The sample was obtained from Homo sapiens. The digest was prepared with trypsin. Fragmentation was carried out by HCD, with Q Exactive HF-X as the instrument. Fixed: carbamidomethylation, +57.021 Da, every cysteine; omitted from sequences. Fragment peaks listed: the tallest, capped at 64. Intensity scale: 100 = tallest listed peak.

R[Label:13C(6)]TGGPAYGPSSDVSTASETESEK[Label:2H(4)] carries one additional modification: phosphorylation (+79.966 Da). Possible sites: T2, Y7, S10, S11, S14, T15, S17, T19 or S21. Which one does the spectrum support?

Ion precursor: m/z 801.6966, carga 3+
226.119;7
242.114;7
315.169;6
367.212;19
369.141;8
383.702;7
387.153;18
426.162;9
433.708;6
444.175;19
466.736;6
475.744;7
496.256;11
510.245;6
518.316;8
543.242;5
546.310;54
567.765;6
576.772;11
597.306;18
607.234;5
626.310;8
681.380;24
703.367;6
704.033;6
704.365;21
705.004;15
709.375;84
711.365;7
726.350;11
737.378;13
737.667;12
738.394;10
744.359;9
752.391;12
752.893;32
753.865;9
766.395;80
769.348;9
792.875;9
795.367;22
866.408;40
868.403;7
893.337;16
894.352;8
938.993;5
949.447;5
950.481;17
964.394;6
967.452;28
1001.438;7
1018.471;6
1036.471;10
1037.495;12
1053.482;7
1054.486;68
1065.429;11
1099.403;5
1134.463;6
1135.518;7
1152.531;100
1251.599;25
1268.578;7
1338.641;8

A fit to y7 at 893.337 and y8 at 964.394 is obtained with S17 and not with T15. S17, not T19, is consistent with y5 at 597.306 and y6 at 726.350. y7 at 893.337, y9 at 1065.429 and b14 at 1338.641 can be matched with the modification on S17, but not with it on S14. The modification is assigned to S17: R[Label:13C(6)]TGGPAYGPSSDVSTAS[Phospho]ETESEK[Label:2H(4)].

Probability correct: 0.98
What each peak is: y3 367.212, y4 496.256, y5 597.306, y6 726.350, y7 893.337, y8 964.394, y9 1065.429, b6 546.310, b7 709.375, b8 766.395, b8^2+ 383.702, b10 950.481, b10^2+ 475.744, b12 1152.531, b12^2+ 576.772, b13 1251.599, b13^2+ 626.310, b14 1338.641, y7-98 795.367, y8-98 866.408, y8-98^2+ 433.708, y9-98 967.452, y10-98 1054.486, y10-18 1134.463, y12-98 1268.578, b10-18^2+ 466.736, b12-17 1135.518, b12-18^2+ 567.765, a6 518.316, a7 681.380, internal GPA 226.119, internal GPS 242.114, internal PSSD 387.153